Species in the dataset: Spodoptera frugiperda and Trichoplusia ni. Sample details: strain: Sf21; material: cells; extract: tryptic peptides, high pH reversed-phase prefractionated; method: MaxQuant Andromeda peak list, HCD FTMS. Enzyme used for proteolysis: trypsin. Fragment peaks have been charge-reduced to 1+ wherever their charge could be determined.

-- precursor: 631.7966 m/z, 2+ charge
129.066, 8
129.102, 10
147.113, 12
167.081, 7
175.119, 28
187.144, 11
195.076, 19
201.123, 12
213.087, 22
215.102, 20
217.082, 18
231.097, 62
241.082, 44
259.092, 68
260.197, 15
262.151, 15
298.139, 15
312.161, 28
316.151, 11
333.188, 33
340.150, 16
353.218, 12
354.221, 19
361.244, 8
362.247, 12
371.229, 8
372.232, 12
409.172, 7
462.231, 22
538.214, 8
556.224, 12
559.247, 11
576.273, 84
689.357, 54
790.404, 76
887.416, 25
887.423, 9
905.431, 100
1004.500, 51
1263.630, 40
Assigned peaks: 175.119 -> y1+, 262.151 -> y2+, 333.188 -> y3+, 462.231 -> y4+, 576.273 -> y5+, 689.357 -> y6+, 790.404 -> y7+, 905.431 -> y8+, 1004.500 -> y9+, 259.092 -> b2+, 559.247 -> y5-NH3+, 887.423 -> y8-H2O+, 241.082 -> b2-H2O+, 340.150 -> b3-H2O+, 556.224 -> b5-H2O+, 231.097 -> a2+, 215.102 -> int(VD), 217.082 -> int(DT), 298.139 -> int(VDT-H2O), 316.151 -> int(VDT)
Best hit: EEVDTLNEASR, 0.99
Molecular formula: C50H83N15O23
Calculated mass: 1261.5786 Da
Precursor error: +0.0 ppm
Share of listed intensity explained: 72%
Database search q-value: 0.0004
Neutral mass: 1261.579 Da